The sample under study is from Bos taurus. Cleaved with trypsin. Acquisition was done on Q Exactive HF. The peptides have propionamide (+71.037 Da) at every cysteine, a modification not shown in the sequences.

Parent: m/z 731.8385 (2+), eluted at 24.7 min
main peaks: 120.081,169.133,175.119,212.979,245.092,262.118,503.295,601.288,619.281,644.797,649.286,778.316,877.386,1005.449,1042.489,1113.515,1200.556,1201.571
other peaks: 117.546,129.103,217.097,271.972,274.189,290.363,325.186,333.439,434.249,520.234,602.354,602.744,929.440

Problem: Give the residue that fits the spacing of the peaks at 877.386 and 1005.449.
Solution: Between the peaks lies a gap of 128.063, matching glutamine (Q), for which the residue mass is 128.059.

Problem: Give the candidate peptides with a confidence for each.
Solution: SSSPVQVEEESER 99%

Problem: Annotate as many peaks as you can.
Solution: y1 175.119, y4 520.234, y5 649.286, y6 778.316, y7 877.386, y8 1005.449, y10 1201.571, y10++ 601.288, y11++ 644.797, int(PVQ) 325.186

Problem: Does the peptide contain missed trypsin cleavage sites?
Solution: The peptide contains none.

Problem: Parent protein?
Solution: Phosphatase and actin regulator 4 (PHACTR4, F1MCY2), residues 125 to 137.

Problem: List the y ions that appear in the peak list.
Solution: y1, y4, y5, y6, y7, y8, y10 and y11.

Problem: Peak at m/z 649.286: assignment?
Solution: The peak at m/z 649.286 is y5: the last 5 residues (EESER), charge 1+.